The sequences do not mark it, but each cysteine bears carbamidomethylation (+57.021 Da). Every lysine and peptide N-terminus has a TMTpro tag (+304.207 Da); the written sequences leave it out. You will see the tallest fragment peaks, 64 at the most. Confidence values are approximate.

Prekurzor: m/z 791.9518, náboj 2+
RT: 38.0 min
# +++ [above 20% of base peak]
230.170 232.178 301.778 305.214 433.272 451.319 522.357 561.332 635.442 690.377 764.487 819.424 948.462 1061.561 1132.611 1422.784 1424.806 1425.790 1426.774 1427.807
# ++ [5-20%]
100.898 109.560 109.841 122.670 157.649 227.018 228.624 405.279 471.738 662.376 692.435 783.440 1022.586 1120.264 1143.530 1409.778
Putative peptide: QQEEELAK
P(correct): 99%
Alternative assignments: none
Elemental formula: C56[13C]14H117N13[15N]4O23 | Precursor error: +2.0 ppm | Intensity explained: 49% | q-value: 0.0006 | Precursor neutral mass: 1581.889 Da | Order taken from the database: none
Explained peaks: 451.319 y1; 433.272 b1; 948.462 b5; 522.357 y2; 635.442 y3; 690.377 b3; 561.332 b2; 1132.611 y7-H2O; 764.487 y4; 305.214 whole tag; 819.424 b4; 405.279 a1; 662.376 a3; 783.440 precursor-NH3++

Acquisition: Sample source (organism): Arabidopsis thaliana. Protease: trypsin. Spectra were recorded on Q Exactive HF using HCD fragmentation.